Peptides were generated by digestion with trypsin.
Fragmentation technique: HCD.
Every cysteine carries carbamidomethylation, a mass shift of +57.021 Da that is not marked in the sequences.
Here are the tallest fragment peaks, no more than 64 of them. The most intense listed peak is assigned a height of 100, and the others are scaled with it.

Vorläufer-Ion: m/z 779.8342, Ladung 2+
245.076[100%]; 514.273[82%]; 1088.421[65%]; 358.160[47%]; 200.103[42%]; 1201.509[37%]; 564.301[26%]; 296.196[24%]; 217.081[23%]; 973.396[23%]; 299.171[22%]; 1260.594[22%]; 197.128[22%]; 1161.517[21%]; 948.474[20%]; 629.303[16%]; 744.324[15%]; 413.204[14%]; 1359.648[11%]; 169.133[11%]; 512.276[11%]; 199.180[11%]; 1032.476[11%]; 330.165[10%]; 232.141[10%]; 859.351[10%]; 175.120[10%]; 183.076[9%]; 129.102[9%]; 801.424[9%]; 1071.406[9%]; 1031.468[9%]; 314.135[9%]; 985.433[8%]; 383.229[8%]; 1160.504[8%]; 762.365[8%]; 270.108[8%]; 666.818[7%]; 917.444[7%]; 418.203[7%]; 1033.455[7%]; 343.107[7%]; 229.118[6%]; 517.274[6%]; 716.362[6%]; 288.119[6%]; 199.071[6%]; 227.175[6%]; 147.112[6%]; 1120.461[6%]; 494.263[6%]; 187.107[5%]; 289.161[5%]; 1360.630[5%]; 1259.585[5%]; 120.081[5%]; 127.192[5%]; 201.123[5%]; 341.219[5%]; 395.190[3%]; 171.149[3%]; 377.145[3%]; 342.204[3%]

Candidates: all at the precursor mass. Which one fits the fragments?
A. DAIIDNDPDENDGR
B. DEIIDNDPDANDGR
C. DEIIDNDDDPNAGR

DEIIDNDDDPNAGR, candidate C. b and y ions matched to peaks: 2 for A, 9 for B and 11 for C.

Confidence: 0.99
Fragment assignments:
- y1+, 175.12
- int. II-CO, 199.18
- int. ID-CO, 201.12
- a2+, 217.08
- int. II, 227.18
- int. ID, 229.12
- y2+, 232.14
- b2+, 245.08
- a3+, 330.17
- int. IID, 342.20
- b3+, 358.16
- y5+, 514.27
- y6+, 629.30
- y7+, 744.32
- y8+, 859.35
- y9+, 973.40
- y10-NH3+, 1071.41
- y10+, 1088.42
- y11+, 1201.51